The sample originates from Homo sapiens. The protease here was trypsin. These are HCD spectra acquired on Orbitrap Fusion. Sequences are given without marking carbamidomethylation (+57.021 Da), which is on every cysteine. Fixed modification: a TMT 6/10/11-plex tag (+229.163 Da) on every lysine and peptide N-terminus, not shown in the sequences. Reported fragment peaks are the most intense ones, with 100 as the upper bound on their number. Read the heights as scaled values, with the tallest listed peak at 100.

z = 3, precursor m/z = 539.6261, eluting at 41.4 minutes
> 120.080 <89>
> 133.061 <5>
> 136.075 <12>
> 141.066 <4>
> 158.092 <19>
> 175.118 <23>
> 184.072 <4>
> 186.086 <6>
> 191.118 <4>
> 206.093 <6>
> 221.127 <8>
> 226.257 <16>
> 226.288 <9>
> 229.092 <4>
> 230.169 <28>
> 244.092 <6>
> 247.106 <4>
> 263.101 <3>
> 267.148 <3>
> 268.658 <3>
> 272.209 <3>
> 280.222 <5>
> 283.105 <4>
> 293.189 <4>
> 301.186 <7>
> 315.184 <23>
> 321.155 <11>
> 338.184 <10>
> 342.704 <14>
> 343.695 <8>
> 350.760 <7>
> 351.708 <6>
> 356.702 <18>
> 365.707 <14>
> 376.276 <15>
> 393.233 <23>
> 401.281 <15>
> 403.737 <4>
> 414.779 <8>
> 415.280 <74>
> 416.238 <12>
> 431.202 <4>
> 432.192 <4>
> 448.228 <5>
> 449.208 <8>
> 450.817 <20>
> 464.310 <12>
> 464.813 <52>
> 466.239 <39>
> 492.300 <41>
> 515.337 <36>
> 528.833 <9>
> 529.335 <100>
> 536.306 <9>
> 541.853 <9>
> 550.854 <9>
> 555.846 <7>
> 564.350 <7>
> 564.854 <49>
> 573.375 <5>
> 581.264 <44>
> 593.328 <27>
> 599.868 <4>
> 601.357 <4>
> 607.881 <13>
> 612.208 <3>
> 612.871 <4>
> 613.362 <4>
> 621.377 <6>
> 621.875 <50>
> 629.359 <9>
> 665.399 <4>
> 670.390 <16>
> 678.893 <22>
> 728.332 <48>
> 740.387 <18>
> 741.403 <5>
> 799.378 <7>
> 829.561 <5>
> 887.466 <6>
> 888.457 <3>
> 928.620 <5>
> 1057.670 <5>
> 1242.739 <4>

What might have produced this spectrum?
1. YVHTFFGCK, probability 99%

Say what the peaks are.
120.080: immonium F
136.075: immonium Y
230.169: intact tag
268.658: y2 2+
315.184: b3 2+
338.184: int. VHT
356.702: b4-H2O 2+
365.707: b4 2+
376.276: y1
393.233: b1
464.310: a2
492.300: b2
536.306: y2
593.328: y3
601.357: a3
629.359: b3
740.387: y4
887.466: y5

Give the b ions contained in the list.
b1, b2, b3 and b4.